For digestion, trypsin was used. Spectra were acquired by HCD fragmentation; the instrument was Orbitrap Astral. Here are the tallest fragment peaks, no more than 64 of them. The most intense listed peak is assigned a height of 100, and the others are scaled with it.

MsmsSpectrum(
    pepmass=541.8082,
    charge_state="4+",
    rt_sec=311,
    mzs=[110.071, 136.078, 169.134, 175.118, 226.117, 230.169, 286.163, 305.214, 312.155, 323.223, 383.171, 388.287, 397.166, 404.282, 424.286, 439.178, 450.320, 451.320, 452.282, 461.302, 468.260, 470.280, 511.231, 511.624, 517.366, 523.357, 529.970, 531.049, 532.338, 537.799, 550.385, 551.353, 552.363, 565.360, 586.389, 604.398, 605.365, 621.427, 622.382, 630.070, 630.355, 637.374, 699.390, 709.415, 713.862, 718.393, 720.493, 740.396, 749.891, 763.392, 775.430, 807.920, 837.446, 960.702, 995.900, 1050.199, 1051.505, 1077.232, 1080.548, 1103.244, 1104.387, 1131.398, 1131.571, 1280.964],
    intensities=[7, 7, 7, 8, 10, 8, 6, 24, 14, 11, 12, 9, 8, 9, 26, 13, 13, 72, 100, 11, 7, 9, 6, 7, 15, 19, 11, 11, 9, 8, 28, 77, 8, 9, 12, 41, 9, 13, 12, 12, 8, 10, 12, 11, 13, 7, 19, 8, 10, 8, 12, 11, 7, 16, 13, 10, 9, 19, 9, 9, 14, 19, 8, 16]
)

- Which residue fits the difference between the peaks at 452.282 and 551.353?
  The interval measures 99.071 and matches valine (V), residue mass 99.068.

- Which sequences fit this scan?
  (+304.21)-FVPQEM(+15.99)GPHTVAVK(+304.21) (confidence 0.99)

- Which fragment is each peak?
  110.071 -> Imm-H | 226.117 -> int PQ | 305.214 -> whole tag | 424.286 -> a1 | 439.178 -> int M(+15.99)GPH | 451.320 -> y1 | 452.282 -> b1 | 523.357 -> a2 | 550.385 -> y2 | 551.353 -> b2 | 604.398 -> y3-NH3 | 621.427 -> y3 | 630.355 -> y9(2+) | 713.862 -> b10-H2O(2+) | 720.493 -> y4 | 749.891 -> y11-H2O(2+) | 763.392 -> b11-H2O(2+) | 807.920 -> b12(2+)

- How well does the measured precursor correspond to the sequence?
  By calculation the m/z is 541.8075, which means an error of +1.4 ppm.

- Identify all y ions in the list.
  y1, y2, y3, y4 and y9.